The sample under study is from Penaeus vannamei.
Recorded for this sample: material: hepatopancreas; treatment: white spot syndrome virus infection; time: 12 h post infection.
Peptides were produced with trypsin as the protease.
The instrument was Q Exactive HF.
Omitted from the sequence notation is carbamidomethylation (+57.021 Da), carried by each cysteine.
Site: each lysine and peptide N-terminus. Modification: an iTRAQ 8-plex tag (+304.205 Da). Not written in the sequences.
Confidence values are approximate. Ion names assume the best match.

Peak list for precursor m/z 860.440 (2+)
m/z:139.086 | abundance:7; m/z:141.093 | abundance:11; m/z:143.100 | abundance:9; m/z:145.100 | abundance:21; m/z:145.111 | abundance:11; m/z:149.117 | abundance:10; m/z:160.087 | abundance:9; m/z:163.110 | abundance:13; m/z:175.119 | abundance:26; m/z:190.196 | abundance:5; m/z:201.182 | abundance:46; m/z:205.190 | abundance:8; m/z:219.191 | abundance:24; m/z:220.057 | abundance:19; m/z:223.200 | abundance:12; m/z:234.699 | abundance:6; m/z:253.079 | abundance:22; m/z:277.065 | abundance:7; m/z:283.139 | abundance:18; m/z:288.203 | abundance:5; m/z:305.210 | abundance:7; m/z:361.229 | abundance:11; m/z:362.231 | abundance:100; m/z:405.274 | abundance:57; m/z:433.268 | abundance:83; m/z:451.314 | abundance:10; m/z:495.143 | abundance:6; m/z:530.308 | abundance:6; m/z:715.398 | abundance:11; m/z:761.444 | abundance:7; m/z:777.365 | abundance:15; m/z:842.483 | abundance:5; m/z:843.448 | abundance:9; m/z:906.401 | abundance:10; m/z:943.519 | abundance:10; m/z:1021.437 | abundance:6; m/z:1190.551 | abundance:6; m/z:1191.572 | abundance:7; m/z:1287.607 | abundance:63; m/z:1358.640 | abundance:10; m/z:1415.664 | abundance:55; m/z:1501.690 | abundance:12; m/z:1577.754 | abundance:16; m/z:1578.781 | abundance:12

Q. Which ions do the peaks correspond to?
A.
175.119  y1
288.203  y2
530.308  y4
777.365  y6
906.401  y7
1190.551  y10
1287.607  y11
1358.640  y12
362.231  b1
433.268  b2
715.398  b5
943.519  b7
1415.664  b11-NH3
405.274  a2
283.139  PGQ internal
305.210  cleaved tag

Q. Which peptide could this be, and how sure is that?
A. GAPGQVECSQNLR
Match confidence: 99%
Alternative assignments: none close